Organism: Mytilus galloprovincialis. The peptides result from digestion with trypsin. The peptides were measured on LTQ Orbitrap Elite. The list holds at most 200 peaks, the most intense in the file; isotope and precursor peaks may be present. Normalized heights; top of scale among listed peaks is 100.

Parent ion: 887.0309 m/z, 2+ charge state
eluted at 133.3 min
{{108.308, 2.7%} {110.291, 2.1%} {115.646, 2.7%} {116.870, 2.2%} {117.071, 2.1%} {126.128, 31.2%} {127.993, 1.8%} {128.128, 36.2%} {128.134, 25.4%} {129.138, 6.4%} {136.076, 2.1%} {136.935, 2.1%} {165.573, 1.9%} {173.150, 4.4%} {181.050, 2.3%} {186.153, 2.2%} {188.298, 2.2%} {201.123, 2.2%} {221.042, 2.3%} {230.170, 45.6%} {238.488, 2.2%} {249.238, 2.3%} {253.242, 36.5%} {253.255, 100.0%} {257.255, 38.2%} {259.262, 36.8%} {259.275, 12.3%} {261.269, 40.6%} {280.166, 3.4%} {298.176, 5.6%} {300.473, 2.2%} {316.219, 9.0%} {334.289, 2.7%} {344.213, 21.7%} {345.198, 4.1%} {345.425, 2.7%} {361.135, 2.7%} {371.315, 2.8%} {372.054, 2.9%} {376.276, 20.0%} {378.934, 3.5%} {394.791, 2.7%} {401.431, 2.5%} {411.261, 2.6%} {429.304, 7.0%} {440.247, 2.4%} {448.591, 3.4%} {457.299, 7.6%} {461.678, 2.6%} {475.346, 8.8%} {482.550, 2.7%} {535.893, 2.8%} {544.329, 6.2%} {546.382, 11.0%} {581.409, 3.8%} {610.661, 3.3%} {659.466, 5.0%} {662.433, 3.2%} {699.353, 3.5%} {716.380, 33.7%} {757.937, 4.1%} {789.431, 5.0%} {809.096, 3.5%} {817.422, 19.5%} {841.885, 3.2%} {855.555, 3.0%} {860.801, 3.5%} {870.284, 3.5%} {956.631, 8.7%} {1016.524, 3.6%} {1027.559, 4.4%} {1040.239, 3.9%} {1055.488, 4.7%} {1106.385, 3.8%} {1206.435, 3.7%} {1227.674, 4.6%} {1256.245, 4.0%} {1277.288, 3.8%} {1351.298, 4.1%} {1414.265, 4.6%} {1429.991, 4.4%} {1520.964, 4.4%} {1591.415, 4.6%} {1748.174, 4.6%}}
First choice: [TMT6plex]-NLSGDTPLSLAVK[TMT6plex]
Match probability: 0.99
Alternative assignments: nothing close
Modifications: a TMT 6/10/11-plex tag on the N-terminus and a TMT 6/10/11-plex tag on K13; Molecular formula: C73[13C]8H139N17[15N]2O24; Monoisotopic mass: 1772.0449 Da; Precursor mass error: +1.3 ppm; Explained intensity: 44%; Bond coverage: 10 of 12; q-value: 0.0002; Organism: Mytilus galloprovincialis; Residues the ladder does not order: G4-D5, P7-L8
Matched peaks: 126.128 tag reporter, 128.128 tag reporter, 128.134 tag reporter, 129.138 tag reporter, 230.170 cleaved tag, 280.166 internal-PLS-18, 298.176 internal-PLS, 316.219 a1, 344.213 b1, 361.135 internal-SGDT, 376.276 y1, 411.261 internal-PLSL, 429.304 a2, 457.299 b2, 475.346 y2, 544.329 b3, 546.382 y3, 659.466 y4, 699.353 b5-17, 716.380 b5, 789.431 a6, 817.422 b6, 956.631 y7, 1027.559 b8, 1227.674 b10